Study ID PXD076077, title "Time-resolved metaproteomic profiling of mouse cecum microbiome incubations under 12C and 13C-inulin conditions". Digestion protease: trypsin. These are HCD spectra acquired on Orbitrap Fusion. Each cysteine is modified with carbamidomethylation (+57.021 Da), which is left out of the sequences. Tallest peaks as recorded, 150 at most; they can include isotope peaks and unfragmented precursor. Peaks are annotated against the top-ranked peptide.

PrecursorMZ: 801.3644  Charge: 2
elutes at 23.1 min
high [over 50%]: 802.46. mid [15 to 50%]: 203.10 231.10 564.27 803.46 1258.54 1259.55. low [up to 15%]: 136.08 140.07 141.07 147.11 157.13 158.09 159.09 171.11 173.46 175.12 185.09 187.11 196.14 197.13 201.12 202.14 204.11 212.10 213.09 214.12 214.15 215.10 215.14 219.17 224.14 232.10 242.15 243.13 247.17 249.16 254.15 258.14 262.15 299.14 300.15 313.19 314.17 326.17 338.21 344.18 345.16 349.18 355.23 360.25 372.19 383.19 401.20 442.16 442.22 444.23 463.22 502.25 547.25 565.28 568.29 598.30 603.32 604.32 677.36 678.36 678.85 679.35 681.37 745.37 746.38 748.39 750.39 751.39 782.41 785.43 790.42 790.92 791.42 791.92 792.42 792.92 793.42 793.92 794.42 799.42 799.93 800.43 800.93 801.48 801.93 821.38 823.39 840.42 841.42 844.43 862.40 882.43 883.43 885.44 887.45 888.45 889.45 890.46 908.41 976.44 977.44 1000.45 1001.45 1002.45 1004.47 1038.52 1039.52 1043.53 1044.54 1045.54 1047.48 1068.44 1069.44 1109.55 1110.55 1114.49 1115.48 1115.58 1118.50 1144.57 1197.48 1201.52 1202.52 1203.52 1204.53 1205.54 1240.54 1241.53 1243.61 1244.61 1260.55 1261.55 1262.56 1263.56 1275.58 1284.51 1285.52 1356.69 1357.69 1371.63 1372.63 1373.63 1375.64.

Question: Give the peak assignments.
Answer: y1 at 175.12, y2 at 262.15, y3 at 349.18, y4 at 463.22, y5 at 564.27, y6 at 677.36, y7 at 840.42, y8 at 1000.45, y9 at 1114.49, y10 at 1201.52, y11 at 1258.54, y12 at 1371.63, b2 at 231.10, b3 at 344.18, b4 at 401.20, y1-NH3 at 158.09, y5-NH3 at 547.25, y7-NH3 at 823.39, y11-H2O at 1240.54, y11-NH3 at 1241.53, b2-H2O at 213.09, b3-H2O at 326.17, b4-H2O at 383.19, a2 at 203.10, IG internal at 171.11, IT-H2O internal at 197.13, IT internal at 215.14, EI internal at 243.13, IGS internal at 258.14, EIG internal at 300.15, IGSN internal at 372.19, immonium Y at 136.08, a2 isotope at 204.11, b2 isotope at 232.10, y5 isotope at 565.28, y6 isotope at 678.36, y7 isotope at 841.42, y8 isotope at 1001.45, y8 2nd isotope at 1002.45, y9 isotope at 1115.48, y10 isotope at 1202.52, y10 2nd isotope at 1203.52, y10 3rd isotope at 1204.53, y11 isotope at 1259.55, y11 2nd isotope at 1260.55, y11 3rd isotope at 1261.55, y12 isotope at 1372.63, y12 2nd isotope at 1373.63

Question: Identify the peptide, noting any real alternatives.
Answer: TEIGSNCYITNSSR - 0.99

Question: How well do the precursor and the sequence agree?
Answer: The calculated m/z is 801.3648, so the error is -0.6 ppm.

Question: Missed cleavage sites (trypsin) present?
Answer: None.